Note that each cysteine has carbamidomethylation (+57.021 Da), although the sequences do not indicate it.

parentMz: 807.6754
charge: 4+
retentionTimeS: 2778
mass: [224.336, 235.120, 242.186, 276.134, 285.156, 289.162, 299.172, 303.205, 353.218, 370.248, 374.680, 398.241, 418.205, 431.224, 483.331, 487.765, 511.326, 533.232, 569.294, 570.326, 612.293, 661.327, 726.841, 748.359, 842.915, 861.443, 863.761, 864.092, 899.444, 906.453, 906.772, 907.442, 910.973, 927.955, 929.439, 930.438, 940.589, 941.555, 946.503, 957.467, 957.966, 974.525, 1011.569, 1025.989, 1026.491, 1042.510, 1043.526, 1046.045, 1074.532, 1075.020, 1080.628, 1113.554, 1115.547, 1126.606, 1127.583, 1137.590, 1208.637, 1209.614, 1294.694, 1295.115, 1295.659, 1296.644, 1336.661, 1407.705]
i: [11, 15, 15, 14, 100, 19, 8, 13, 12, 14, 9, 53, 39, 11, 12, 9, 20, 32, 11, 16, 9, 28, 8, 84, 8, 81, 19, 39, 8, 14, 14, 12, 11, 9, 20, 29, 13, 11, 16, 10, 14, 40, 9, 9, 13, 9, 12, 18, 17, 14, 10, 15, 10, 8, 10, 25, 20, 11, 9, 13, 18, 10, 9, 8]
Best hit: GQVIIKPGSVTPHTEFEAQAYILSKDEGGR - almost certain
Mods: none; Error: +3.2 ppm; Share of listed intensity explained: 72%; Bond coverage: 18 of 29; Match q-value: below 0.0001; Source protein: Elongation factor Tu (tuf, A0ABY6ICY7); Taxon: Streptomyces peucetius; Stretches of unproven order: G1-V3, P7-T11, T14-E17, G28-R30
Labelled peaks: 235.12 = int PH, 242.19 = int IK, 285.16 = b3, 289.16 = y3, 370.25 = a4, 374.68 = y7^2, 398.24 = b4, 418.21 = y4, 431.22 = y8^2, 483.33 = a5, 487.77 = y9^2, 511.33 = b5, 533.23 = y5, 569.29 = y10^2, 661.33 = y6, 748.36 = y7, 861.44 = y8, 863.76 = y24^3, 864.09 = y24^3 isotope, 906.45 = y25^3, 910.97 = b17^2, 946.50 = b18^2, 957.47 = y17^2, 957.97 = y17^2 isotope, 974.53 = y9, 1025.99 = y18^2, 1026.49 = y18^2 isotope, 1046.05 = b20^2, 1074.53 = y19^2, 1080.63 = b11, 1127.58 = b21^2, 1137.59 = y10, 1208.64 = y11, 1295.12 = y24^2, 1336.66 = y12, 1407.71 = y13

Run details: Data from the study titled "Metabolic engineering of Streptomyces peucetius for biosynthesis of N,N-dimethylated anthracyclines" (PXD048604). Sample source (organism): Streptomyces peucetius subsp. caesius. enzyme=trypsin. MS instrument: Q Exactive HF | fragmentation: HCD.